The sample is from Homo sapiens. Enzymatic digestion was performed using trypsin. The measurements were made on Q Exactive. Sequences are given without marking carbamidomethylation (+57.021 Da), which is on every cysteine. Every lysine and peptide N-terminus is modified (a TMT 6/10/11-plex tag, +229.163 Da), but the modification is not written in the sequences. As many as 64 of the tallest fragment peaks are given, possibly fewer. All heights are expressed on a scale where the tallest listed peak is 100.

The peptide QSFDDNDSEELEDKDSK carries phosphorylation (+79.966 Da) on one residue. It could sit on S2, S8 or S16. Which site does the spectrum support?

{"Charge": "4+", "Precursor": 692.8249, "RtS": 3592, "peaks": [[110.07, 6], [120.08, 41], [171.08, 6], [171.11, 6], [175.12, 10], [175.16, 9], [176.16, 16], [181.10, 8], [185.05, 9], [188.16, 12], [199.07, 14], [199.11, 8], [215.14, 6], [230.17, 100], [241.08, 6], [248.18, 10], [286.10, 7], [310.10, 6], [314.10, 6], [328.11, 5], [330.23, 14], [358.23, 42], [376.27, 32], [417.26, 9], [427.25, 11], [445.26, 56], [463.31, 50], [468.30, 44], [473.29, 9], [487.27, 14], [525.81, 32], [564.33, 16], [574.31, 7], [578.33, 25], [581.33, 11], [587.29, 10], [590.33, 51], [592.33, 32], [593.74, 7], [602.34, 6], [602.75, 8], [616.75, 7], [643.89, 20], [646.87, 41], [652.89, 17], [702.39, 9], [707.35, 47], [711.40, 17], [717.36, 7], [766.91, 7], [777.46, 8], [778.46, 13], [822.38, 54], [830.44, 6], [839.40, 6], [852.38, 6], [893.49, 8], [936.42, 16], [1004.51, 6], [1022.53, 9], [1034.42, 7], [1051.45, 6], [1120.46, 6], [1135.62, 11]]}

The modification resides on S8; written in full, QSFDDNDS(ph)EELEDKDSK. Take b2 at 445.26, b4 at 707.35 and b5 at 822.38: this evidence fits S8 and not S2. The assignment to S8 agrees with y2 at 463.31, y4²⁺ at 468.30 and y6²⁺ at 590.33, while the assignment to S16 does not.

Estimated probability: 0.99
Peaks accounted for: immonium F = 120.08, tag ion = 230.17, a1 = 330.23, b1 = 358.23, y1 = 376.27, a2 = 417.26, b2-H2O = 427.25, b2 = 445.26, y2 = 463.31, y4²⁺ = 468.30, internal DK = 473.29, y5²⁺ = 525.81, a3 = 564.33, b3-H2O = 574.31, y3 = 578.33, y6-H2O²⁺ = 581.33, y6²⁺ = 590.33, b3 = 592.33, y7²⁺ = 646.87, y8-H2O²⁺ = 702.39, b4 = 707.35, y8²⁺ = 711.40, internal EDKD = 717.36, y9-H2O²⁺ = 766.91, b5 = 822.38, b6 = 936.42, b7-NH3 = 1034.42, b7 = 1051.45, b8-H3PO4 = 1120.46